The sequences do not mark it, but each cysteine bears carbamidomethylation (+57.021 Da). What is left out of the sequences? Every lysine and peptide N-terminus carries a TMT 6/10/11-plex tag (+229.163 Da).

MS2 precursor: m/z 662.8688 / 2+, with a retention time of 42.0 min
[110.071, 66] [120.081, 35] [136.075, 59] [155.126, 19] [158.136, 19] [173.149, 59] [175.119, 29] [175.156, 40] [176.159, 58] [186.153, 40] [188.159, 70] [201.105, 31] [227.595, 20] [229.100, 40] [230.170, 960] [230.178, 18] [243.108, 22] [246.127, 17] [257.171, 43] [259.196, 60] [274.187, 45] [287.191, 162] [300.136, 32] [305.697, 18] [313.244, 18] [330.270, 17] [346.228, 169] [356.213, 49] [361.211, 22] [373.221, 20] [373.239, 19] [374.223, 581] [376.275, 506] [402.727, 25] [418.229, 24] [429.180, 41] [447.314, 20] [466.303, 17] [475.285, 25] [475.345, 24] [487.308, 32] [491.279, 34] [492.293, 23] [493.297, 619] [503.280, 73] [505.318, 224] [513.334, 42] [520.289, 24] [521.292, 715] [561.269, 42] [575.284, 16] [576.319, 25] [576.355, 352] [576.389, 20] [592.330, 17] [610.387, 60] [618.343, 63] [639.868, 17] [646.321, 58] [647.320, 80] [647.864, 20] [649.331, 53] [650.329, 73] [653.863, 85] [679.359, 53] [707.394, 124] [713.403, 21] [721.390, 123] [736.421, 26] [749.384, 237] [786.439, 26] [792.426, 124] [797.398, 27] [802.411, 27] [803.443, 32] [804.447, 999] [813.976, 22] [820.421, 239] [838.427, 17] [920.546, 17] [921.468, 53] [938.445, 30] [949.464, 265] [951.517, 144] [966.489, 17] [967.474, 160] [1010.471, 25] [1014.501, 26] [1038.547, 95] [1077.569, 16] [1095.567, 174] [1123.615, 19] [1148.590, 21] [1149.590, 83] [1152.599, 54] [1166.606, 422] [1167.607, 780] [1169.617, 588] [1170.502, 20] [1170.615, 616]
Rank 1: GSFPMAEK, 0.99
Explained intensity: 61%
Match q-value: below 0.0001
Source protein: Cytochrome P450 2C29 (Cyp2c29, Q64458)
Measured neutral mass: 1323.723 Da
Order not shown by the fragments: none
Peak identities:
mz,ion
120.08,immonium F
201.11,internal-PM-CO
229.10,internal-PM
230.17,cleaved tag
259.20,a1
287.19,b1
300.14,internal-PMA
346.23,a2
356.21,b2-H2O
374.22,b2
376.28,y1
402.73,y5++
429.18,internal-PMAE
487.31,y2-H2O
493.30,a3
503.28,b3-H2O
505.32,y2
521.29,b3
576.36,y3
618.34,b4
653.86,p-H2O++
707.39,y4
721.39,a5
749.38,b5
786.44,y5-H2O
792.43,a6
802.41,b6-H2O
804.45,y5
820.42,b6
921.47,a7
949.46,b7
951.52,y6
1038.55,y7

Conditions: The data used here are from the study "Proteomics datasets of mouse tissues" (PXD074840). Sample species: Mus musculus. The sample: strain: C57BL/6N; sex: male and female mixed in TMT set. Proteins were cut into peptides with trypsin. Setup: Orbitrap Exploris 240, HCD.